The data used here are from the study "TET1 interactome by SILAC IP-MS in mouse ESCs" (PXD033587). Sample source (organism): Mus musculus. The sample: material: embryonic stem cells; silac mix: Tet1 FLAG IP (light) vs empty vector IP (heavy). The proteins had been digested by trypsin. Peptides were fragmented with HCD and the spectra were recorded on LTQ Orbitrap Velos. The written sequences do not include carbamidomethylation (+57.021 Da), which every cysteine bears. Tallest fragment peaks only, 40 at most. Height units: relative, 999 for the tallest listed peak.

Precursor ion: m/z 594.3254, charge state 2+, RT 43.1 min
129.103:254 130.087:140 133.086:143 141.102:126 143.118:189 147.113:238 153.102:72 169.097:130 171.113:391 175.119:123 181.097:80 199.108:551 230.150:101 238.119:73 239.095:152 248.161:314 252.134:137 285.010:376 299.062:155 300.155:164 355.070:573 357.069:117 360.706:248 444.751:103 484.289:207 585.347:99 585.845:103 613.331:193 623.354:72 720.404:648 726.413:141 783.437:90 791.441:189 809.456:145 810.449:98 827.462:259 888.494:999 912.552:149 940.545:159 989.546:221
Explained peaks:
141.102 internal-PA-CO
169.097 internal-PA
171.113 a2
175.119 y1
181.097 b2-H2O
199.108 b2
300.155 b3
360.706 y6++
444.751 y8++
613.331 internal-PAPSFL
623.354 y5
720.404 y6
791.441 y7
888.494 y8
989.546 y9
Top hit: TPTPAPSFLTR 99%
Molecular formula: C54H86N14O16
Monoisotopic mass: 1186.6346 Da
Explained intensity: 49%
Bond coverage: 6 of 10
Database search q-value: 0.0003
Protein: Methylcytosine dioxygenase TET1 (Tet1, Q3URK3)
Taxon: Mus musculus
Neutral mass: 1186.636 Da